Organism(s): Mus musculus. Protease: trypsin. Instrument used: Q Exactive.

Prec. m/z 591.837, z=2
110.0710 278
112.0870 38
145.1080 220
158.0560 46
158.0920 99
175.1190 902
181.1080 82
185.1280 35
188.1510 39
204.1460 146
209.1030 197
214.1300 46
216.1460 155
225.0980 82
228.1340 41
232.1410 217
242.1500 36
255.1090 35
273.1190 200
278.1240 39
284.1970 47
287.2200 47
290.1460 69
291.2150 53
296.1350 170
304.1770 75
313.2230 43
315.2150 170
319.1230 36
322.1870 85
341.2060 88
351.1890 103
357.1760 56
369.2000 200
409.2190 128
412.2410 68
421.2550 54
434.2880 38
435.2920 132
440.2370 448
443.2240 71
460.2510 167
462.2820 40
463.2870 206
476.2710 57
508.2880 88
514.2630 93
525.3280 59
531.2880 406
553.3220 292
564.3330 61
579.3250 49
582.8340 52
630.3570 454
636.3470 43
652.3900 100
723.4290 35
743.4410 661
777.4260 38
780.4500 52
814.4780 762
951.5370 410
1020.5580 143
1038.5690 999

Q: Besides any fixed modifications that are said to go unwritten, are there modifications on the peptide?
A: Yes, namely an iTRAQ 4-plex tag on the N-terminus.

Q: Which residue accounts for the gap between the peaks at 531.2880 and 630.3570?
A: The gap equals 99.0690 and corresponds to valine (V), which has a residue mass of 99.0684.

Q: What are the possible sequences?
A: {"[iTRAQ4plex]-SHALVAGIDR": "99%"}

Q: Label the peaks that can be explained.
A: immonium H 110.0710; immonium R-NH3 112.0870; tag ion 145.1080; y1-NH3 158.0920; y1 175.1190; int(HA-CO) 181.1080; int(AL) 185.1280; a1 204.1460; int(HA) 209.1030; int(VAG) 228.1340; b1 232.1410; int(AGI) 242.1500; y2-NH3 273.1190; int(ALV) 284.1970; y2 290.1460; int(HAL) 322.1870; a2 341.2060; b2-H2O 351.1890; int(AGID) 357.1760; b2 369.2000; a3 412.2410; int(HALV) 421.2550; b3 440.2370; y4-NH3 443.2240; y4 460.2510; y9²⁺ 476.2710; y5-NH3 514.2630; a4 525.3280; y5 531.2880; b4 553.3220; prec-H2O²⁺ 582.8340; y6 630.3570; b5 652.3900; b6 723.4290; y7 743.4410; b7 780.4500; y8 814.4780; y9 951.5370

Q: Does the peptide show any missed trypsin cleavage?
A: Zero.

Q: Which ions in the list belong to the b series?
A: b1, b2, b3, b4, b5, b6 and b7.

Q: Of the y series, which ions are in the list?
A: y1, y2, y4, y5, y6, y7, y8 and y9.

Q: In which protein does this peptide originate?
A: Large ribosomal subunit protein eL27 (Rpl27, P61358), residues 39 to 48.